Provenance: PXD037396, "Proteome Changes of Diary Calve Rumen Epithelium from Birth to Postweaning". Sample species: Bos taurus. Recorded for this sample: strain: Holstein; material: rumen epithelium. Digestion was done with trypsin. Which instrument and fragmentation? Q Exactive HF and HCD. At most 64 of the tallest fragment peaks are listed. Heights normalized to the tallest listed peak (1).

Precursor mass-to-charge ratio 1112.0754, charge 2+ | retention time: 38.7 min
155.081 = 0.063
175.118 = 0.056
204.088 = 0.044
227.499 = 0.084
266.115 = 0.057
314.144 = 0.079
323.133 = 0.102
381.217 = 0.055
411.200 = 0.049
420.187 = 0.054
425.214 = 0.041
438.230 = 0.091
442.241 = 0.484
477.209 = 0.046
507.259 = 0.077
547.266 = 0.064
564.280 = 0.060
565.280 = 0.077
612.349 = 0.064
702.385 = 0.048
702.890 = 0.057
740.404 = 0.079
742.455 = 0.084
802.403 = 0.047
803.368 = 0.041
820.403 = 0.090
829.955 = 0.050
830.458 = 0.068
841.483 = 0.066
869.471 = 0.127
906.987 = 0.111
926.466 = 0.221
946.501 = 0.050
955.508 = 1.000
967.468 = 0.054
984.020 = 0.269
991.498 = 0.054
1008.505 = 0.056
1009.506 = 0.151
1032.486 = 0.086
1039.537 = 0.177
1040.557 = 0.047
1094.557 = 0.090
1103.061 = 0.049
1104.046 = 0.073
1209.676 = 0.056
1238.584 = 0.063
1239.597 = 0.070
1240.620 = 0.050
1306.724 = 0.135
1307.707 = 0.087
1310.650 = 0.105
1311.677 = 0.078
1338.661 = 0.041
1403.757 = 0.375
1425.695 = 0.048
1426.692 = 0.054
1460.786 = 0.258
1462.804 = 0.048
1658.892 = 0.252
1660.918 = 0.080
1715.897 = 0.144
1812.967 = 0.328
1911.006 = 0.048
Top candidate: GAQGPPGPTGPPGLIGEQGIP[Oxidation]GPR - more likely than not, 70%
Peak assignments:
y20(2+)	955.51
y4	442.24
y14	1403.76
y19	1812.97
y21(2+)	984.02
y15	1460.79
y17	1658.89
y9	926.47
y10	1039.54
y18	1715.90
y13	1306.72
y19(2+)	906.99
b10	820.40
y7	740.40
b4	314.14
b7	565.28
internal-PPGPTG	507.26
y17(2+)+i	830.46
y6	612.35
b7-H2O	547.27
internal-GP	155.08
y14(2+)+i	702.89
y1	175.12
y12	1209.68
y17(2+)	829.96
y20-H2O(2+)	946.50
precursor-H2O(2+)	1103.06
b5	411.20
y14(2+)	702.39
b10-NH3	803.37
y4-NH3	425.21